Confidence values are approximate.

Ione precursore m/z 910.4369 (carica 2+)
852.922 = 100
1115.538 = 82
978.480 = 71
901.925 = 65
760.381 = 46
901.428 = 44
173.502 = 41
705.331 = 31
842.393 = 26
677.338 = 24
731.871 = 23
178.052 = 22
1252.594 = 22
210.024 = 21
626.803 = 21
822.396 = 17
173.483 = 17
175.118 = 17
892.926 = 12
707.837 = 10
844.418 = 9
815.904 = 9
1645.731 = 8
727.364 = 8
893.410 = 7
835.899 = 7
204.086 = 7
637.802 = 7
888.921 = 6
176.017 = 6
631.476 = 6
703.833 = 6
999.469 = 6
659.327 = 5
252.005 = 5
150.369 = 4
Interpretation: DGQGPLHHGVC[Carbamidomethyl]STWIR 0.99
Elemental formula: C78H118N26O23S | Calculated monoisotopic mass: 1818.8584 Da | Precursor mass error: +0.5 ppm | Matched intensity: 73% | Cleavages seen: 8 of 15 | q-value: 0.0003 | Protein: Nitric oxide synthase, inducible (Nos2, P29477) | Position in protein: 928-943 | Organism: Mus musculus | Measured neutral mass: 1818.859 Da | Residues whose order the peaks leave open: G2-Q3, P5-L6, G9-V10, C11-I15
Ion assignments: 852.922 -> y15++, 1115.538 -> y9, 978.480 -> y8, 901.925 -> precursor-NH3++, 760.381 -> y13++, 901.428 -> precursor-H2O++, 705.331 -> b7, 842.393 -> b8, 677.338 -> a7, 731.871 -> y12++, 1252.594 -> y10, 626.803 -> y10++, 822.396 -> y6, 175.118 -> y1, 815.904 -> y14-NH3++

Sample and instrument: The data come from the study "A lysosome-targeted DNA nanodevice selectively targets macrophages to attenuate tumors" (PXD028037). This sample is of Mus musculus origin. Enzyme used for proteolysis: trypsin. Mass spectrometer: Orbitrap Fusion Lumos. Fragmentation method: HCD.